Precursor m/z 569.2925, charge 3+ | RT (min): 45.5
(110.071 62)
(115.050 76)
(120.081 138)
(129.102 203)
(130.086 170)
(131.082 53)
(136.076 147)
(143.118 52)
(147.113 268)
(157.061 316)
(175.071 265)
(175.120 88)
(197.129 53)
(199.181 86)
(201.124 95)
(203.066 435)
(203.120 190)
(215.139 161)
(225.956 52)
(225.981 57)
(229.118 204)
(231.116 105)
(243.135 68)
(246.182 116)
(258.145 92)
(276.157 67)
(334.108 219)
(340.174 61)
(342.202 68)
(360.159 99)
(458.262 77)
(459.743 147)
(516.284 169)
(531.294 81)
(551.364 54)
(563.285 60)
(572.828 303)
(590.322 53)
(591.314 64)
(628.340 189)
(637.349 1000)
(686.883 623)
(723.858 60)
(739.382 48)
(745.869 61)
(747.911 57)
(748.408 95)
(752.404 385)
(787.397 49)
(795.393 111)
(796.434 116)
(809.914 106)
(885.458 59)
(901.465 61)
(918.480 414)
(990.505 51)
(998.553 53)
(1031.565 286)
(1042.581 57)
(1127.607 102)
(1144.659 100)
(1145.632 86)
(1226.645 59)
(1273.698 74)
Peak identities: 147.11 y1 | 276.16 y2 | 591.31 y5 | 918.48 y8 | 459.74 y8(2+) | 1031.57 y9 | 516.28 y9(2+) | 1144.66 y10 | 572.83 y10(2+) | 1273.70 y11 | 637.35 y11(2+) | 686.88 y12(2+) | 752.40 y13(2+) | 809.91 y14(2+) | 203.07 b2 | 334.11 b3 | 129.10 y1-18 | 130.09 y1-17 | 258.15 y2-18 | 628.34 y11-18(2+) | 175.07 a2 | 563.29 precursor-18(3+) | 201.12 VE-28 internal | 203.12 MV-28 internal | 215.14 EL-28 internal | 229.12 VE internal | 231.12 MV internal | 243.14 EL internal | 342.20 VEL internal | 360.16 MVE internal | 120.08 immonium F
Peptide matches:
* SDMVELLGNRPFAEK (confidence 0.99)
Chemical formula: C74H120N20O24S; Calculated mass: 1704.8505 Da; Precursor error: +3.0 ppm; Explained intensity: 72%; Bonds covered: 10 of 14; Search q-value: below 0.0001; Neutral mass: 1704.856 Da; Order taken from the database: G8-R10, P11-A13

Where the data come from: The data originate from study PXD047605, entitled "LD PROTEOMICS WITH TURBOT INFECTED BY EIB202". The sample originates from Scophthalmus maximus. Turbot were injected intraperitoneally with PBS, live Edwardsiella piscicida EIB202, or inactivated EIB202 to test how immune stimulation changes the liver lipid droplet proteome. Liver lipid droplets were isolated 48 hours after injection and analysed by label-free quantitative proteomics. Liver homogenised in sucrose buffer, lipid droplets purified by ultracentrifugation and washing, proteins extracted; 4D label-free LC-MS/MS on Q Exactive HF. The sample: material: liver lipid droplets; time: 48 hours post-injection; treatment: PBS injection (control). Enzyme: trypsin. MS2 spectra: HCD, acquired on Q Exactive HF.